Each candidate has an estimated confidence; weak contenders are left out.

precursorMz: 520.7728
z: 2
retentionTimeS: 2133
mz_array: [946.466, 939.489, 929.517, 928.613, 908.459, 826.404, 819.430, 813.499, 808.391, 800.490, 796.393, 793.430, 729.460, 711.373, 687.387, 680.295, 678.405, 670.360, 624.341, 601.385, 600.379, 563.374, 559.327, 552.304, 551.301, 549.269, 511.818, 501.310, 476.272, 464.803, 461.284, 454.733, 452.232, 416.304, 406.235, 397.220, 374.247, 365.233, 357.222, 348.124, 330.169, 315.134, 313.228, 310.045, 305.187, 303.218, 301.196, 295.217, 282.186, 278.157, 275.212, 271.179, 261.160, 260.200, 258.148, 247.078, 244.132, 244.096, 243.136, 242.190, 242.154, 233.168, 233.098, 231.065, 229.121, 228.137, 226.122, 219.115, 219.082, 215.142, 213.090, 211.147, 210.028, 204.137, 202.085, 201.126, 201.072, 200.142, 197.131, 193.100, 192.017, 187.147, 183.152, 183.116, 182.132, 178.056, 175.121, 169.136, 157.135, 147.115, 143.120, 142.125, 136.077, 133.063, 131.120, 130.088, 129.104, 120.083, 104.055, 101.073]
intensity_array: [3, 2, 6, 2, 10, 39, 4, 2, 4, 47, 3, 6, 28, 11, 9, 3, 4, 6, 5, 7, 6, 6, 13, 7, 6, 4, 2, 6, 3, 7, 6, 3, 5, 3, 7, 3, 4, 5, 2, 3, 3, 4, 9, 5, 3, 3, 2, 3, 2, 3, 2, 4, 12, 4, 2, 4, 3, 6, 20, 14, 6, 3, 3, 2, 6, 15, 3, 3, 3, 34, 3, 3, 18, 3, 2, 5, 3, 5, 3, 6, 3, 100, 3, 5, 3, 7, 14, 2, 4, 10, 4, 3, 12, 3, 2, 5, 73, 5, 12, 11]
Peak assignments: 147.115: y1 +K | 260.200: y2 +L | 374.247: y3 +N | 624.341: y5 +YS | 711.373: y6 +S | 826.404: y7 +D | 939.489: y8 +L | 215.142: b2 +TL | 330.169: b3 +D | 129.104: y1-H2O | 130.088: y1-NH3 | 242.190: y2-H2O | 808.391: y7-H2O | 197.131: b2-H2O | 187.147: a2 | 136.077: Imm-Y
First choice: TLDSYSNLK
Confidence in the match: 0.99
Elemental formula: C45H73N11O17
Monoisotopic mass: 1039.5186 Da
Share of listed intensity explained: 39%
Backbone bonds with an ion: 7 of 8
Precursor neutral mass: 1039.531 Da
Order not shown by the fragments: Y5-S6
Apparently also in the isolation window: MDDDFIKR (2+, m/z 520.25): 175.121: y1 | 247.078: b2 | 303.218: y2 | 416.304: y3 | 563.374: y4 | 678.405: y5 | 793.430: y6 | 908.459: y7

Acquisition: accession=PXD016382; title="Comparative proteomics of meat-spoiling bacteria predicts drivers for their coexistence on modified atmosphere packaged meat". Sample details: material: bacterial cells; medium: meat simulation medium; time: exponential growth phase. The protease used was trypsin. Fragmentation: HCD; instrument: Q Exactive HF-X.